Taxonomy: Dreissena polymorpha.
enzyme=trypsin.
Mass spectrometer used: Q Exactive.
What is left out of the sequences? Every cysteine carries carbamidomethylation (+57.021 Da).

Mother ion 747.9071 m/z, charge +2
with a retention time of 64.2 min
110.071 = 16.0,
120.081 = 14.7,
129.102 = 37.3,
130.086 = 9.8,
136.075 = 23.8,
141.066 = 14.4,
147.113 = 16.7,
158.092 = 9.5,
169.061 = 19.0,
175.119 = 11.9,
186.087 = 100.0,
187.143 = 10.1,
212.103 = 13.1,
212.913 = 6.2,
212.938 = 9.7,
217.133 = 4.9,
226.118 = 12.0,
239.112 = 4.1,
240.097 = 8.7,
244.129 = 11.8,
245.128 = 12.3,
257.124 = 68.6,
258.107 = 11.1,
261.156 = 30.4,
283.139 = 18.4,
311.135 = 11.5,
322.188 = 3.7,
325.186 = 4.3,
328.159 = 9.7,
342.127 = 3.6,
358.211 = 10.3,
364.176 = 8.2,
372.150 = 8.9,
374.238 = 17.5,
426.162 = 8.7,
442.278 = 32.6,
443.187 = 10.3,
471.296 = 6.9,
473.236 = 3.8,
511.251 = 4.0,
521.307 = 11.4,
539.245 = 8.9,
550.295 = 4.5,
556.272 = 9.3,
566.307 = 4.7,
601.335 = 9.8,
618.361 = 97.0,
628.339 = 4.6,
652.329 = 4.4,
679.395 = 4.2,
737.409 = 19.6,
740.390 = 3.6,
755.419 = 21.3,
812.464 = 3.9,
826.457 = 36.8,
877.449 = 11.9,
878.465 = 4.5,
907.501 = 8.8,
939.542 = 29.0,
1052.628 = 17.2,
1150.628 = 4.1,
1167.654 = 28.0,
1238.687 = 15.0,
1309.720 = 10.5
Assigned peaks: 147.11 (y(1)) | 261.16 (y(2)) | 374.24 (y(3)) | 521.31 (y(4)) | 618.36 (y(5)) | 755.42 (y(6)) | 826.46 (y(7)) | 939.54 (y(8)) | 1052.63 (y(9)) | 1167.65 (y(10)) | 1238.69 (y(11)) | 1309.72 (y(12)) | 186.09 (b(2)) | 257.12 (b(3)) | 328.16 (b(4)) | 443.19 (b(5)) | 556.27 (b(6)) | 740.39 (b(8)) | 877.45 (b(9)) | 129.10 (y(1)-H2O) | 130.09 (y(1)-NH3) | 244.13 (y(2)-NH3) | 601.34 (y(5)-NH3) | 1150.63 (y(10)-NH3) | 169.06 (b(2)-NH3) | 239.11 (b(3)-H2O) | 240.10 (b(3)-NH3) | 311.14 (b(4)-NH3) | 426.16 (b(5)-NH3) | 539.25 (b(6)-NH3) | 652.33 (b(7)-NH3) | 158.09 (a(2)) | 217.13 (PF-CO internal) | 245.13 (PF internal) | 258.11 (AAD internal) | 322.19 (LAH internal) | 358.21 (PFL internal) | 372.15 (NAAD internal) | 110.07 (imm. H) | 120.08 (imm. F)
Best candidate: ANAADLLAHPFLNK
Confidence: 0.99
Alternative assignments: none close
Mods: none; Elemental formula: C68H107N19O19; Mass error: +0.4 ppm; Intensity explained: 76%; Backbone bonds with an ion: 12 of 13; Taxon: Dreissena polymorpha; Neutral mass: 1493.800 Da; Order taken from the database: A1-N2